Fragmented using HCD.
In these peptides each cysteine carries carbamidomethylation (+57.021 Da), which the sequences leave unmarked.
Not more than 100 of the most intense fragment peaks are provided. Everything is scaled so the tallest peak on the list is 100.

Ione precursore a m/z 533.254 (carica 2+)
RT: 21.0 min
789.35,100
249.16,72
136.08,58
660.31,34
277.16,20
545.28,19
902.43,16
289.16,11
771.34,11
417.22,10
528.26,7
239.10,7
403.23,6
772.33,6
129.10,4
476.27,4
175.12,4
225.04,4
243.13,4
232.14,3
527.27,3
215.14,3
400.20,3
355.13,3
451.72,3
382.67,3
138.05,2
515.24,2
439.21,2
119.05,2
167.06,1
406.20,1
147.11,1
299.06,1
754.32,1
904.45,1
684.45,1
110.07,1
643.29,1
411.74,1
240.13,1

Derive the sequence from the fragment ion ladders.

The precursor ion (m/z 533.254, charge 2+) has a neutral mass of 1064.493 Da.

y series, read from the C-terminus, beginning at water plus a proton (19.018):
y1 175.12: +156.10 = R
y2 232.14: +57.02 = G
y3 289.16: +57.02 = G
y4 417.22: +128.06 = Q
y5 545.28: +128.06 = Q
y6 660.31: +115.03 = D
y7 789.35: +129.04 = E
y8 902.43: +113.08 = L/I
From the last y ion to the intact peptide (MH+): 163.07 = Y

The b ions, taken from the N-terminus, build up from a proton (1.007):
b2 277.16: +276.15 = a gap, perhaps L/I + Y
b3 406.20: +129.04 = E

The matching sequence is YLEDQQGGR, which has a calculated mass of 1064.489 Da. Caveat: nothing in these steps tells L from I.

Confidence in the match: confident, 99%
Ions assigned:
- immonium Y, 136.08
- y1, 175.12
- int(LE-CO), 215.14
- y2, 232.14
- int(LE), 243.13
- a2, 249.16
- b2, 277.16
- y3, 289.16
- y4-NH3, 400.20
- b3, 406.20
- y4, 417.22
- y8++, 451.72
- y5-NH3, 528.26
- y5, 545.28
- y6, 660.31
- y7-H2O, 771.34
- y7-NH3, 772.33
- y7, 789.35
- y8, 902.43